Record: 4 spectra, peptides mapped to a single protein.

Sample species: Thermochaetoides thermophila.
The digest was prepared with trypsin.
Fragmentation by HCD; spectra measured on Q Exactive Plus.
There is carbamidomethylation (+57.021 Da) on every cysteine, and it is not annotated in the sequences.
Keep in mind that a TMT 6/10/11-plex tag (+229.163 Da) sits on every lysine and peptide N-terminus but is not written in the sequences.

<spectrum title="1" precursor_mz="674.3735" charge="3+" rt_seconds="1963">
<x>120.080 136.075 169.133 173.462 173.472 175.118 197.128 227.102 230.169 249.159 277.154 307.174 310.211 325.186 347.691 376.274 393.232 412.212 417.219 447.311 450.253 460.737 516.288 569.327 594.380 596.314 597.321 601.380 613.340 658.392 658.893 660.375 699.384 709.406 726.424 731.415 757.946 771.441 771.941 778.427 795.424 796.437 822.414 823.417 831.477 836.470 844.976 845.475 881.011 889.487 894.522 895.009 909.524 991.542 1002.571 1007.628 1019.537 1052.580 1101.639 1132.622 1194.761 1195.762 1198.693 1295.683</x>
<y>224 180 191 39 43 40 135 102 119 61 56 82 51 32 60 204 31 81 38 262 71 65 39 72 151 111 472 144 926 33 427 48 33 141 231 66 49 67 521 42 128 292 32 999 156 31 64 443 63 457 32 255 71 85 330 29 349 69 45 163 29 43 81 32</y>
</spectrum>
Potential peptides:
* YGFPEPVLYLPVQNR, 99%
Explained peaks: y1 +R (175.118) | y3 +QN (417.219) | y4 +V (516.288) | y5 +P (613.340) | y5^2+ (307.174) | y6 +L (726.424) | y7 +Y (889.487) | y8 +L (1002.571) | y9 +V (1101.639) | y10 +P (1198.693) | b1 +Y (393.232) | b2 +G (450.253) | b3 +F (597.321) | b5 +PE (823.417) | b7 +PV (1019.537) | b8 +L (1132.622) | b9 +Y (1295.683) | y5-NH3 (596.314) | a3 (569.327) | a5 (795.424) | a7 (991.542) | int PV-CO (169.133) | int PV (197.128) | int PE (227.102) | int LY-CO (249.159) | int LY (277.154) | int PVL (310.211) | int PVQ (325.186) | imm(F) (120.080) | imm(Y) (136.075) | intact tag (230.169)
Likely also present: TISEAIKDPEFVISDFAK (4+, m/z 675.14): y1 (376.274) | y2 (447.311) | y3 (594.380) | b4 (660.375) | y4 (709.406) | b5 (731.415) | y5 (796.437) | y6 (909.524)

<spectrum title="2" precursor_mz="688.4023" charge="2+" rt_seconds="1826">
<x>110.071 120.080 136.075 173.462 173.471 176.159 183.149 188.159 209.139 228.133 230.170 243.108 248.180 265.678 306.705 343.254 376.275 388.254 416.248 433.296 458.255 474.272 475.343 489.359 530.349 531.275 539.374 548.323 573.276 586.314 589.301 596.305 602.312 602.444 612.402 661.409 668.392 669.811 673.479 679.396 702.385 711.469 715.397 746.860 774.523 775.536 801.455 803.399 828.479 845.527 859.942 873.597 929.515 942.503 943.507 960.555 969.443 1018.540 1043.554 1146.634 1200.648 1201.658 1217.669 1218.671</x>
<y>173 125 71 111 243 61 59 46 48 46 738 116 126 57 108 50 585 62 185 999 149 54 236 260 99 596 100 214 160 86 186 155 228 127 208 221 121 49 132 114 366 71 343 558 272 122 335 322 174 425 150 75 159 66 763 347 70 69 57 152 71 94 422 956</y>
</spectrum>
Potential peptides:
* WDALLDGK, 99%
Explained peaks: y1 +K (376.275) | y2 +G (433.296) | y3 +D (548.323) | y4 +L (661.409) | y6 +AL (845.527) | y7 +D (960.555) | b1 +W (416.248) | b2 +D (531.275) | b3 +A (602.312) | b4 +L (715.397) | b5 +L (828.479) | b6 +D (943.507) | a1 (388.254) | precursor-H2O^2+ (679.396) | intact tag (230.170)

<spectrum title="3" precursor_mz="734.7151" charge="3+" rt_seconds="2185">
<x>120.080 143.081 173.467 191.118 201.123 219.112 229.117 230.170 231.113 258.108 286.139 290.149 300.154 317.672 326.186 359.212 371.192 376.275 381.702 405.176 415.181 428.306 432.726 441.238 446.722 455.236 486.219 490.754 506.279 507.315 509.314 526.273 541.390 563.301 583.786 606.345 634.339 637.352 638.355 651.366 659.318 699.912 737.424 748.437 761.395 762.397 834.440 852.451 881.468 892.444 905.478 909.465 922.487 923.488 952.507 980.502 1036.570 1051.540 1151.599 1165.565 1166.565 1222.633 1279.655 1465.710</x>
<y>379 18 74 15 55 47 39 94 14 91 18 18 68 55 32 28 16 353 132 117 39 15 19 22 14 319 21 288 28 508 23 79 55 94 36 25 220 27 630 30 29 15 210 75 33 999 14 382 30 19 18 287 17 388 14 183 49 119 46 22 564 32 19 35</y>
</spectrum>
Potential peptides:
* EFGAQFAADIADVMMK, 99%
Explained peaks: y1 +K (376.275) | y2 +M (507.315) | y3 +M (638.355) | y4 +V (737.424) | y5 +D (852.451) | y6 +A (923.488) | y7 +I (1036.570) | y8 +D (1151.599) | y9 +A (1222.633) | b1 +E (359.212) | b2 +F (506.279) | b3 +G (563.301) | b4 +A (634.339) | b5 +Q (762.397) | b6 +F (909.465) | b7 +A (980.502) | b8 +A (1051.540) | b9 +D (1166.565) | b10 +I (1279.655) | b12 +AD (1465.710) | y5-H2O (834.440) | y6-H2O (905.478) | b6-NH3 (892.444) | a4 (606.345) | a6 (881.468) | a7 (952.507) | int AA (143.081) | int FA-CO (191.118) | int DI-CO (201.123) | int FA (219.112) | int DI (229.117) | int AAD (258.108) | int ADV (286.139) | int FAA (290.149) | int ADI (300.154) | int AADI (371.192) | int FAAD (405.176) | int DIAD (415.181) | imm(F) (120.080) | intact tag (230.170)

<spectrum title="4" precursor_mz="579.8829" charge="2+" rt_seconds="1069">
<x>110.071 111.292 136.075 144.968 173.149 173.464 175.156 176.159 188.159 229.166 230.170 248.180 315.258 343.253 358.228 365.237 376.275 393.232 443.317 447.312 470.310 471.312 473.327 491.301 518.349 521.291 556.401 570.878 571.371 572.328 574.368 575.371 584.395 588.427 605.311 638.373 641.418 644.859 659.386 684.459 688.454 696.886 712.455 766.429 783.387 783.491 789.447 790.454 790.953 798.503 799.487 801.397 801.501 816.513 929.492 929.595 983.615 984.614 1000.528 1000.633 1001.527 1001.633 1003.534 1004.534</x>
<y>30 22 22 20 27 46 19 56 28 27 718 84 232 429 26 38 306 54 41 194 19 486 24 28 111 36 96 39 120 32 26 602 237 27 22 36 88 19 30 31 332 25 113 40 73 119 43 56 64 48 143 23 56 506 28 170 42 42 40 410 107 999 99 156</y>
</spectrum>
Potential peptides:
* IQIGAAK, 99%
Explained peaks: y1 +K (376.275) | y2 +A (447.312) | y3 +A (518.349) | y4 +G (575.371) | y5 +I (688.454) | y6 +Q (816.513) | b1 +I (343.253) | b2 +Q (471.312) | b3 +I (584.395) | b4 +G (641.418) | b5 +A (712.455) | b6 +A (783.491) | y6-NH3 (799.487) | a1 (315.258) | a2 (443.317) | a3 (556.401) | a5 (684.459) | precursor-H2O^2+ (570.878) | precursor-NH3^2+ (571.371) | intact tag (230.170)

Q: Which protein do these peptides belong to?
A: Gylcosyl hydrolase 115 C-terminal domain-containing protein (CTHT_0018210, G0S2R7, Chaetomium thermophilum).

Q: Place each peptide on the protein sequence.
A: EFGAQFAADIADVMMK (541-556), IQIGAAK (628-634), WDALLDGK (667-674), YGFPEPVLYLPVQNR (826-840).

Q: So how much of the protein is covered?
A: They cover 4% of the protein, 46 of its 1073 residues.